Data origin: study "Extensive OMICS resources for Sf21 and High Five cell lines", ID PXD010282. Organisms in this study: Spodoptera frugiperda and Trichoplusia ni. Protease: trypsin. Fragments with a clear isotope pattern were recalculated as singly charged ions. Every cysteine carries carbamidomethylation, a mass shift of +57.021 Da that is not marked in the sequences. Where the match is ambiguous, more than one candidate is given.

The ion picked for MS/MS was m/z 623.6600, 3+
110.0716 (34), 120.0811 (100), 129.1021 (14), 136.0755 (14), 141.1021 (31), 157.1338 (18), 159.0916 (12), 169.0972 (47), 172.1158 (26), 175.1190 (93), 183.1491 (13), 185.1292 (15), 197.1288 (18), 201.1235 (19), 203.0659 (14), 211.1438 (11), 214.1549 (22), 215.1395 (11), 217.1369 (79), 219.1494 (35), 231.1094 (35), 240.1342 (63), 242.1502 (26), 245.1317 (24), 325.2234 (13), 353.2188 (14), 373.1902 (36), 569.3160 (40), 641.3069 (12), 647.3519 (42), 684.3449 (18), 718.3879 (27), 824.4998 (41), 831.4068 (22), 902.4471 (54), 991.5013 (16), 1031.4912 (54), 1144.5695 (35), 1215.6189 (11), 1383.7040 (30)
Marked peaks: {"120.08": "imm F", "175.12": "y1+", "217.14": "a2+", "240.13": "PAA internal", "902.45": "y8+", "1031.49": "y9+", "169.10": "PA internal", "569.32": "y5+", "373.19": "b3+", "1144.57": "y10+", "110.07": "imm H", "141.10": "PA-CO internal", "1383.70": "y13+", "242.15": "LQ internal", "245.13": "b2+", "214.15": "LQ-CO internal", "831.41": "y7+", "157.13": "AL-CO internal", "684.34": "y6+", "185.13": "AL internal", "353.22": "LPAA internal", "203.07": "DS internal", "183.15": "LP-CO internal", "211.14": "LP internal", "1215.62": "y11+"}
Matches: {"MLQLPAALEAFDSHGLR": "99%"}
Mods: none; Calculated mass: 1867.9615 Da; Share of listed intensity explained: 73%; Measured neutral mass: 1867.958 Da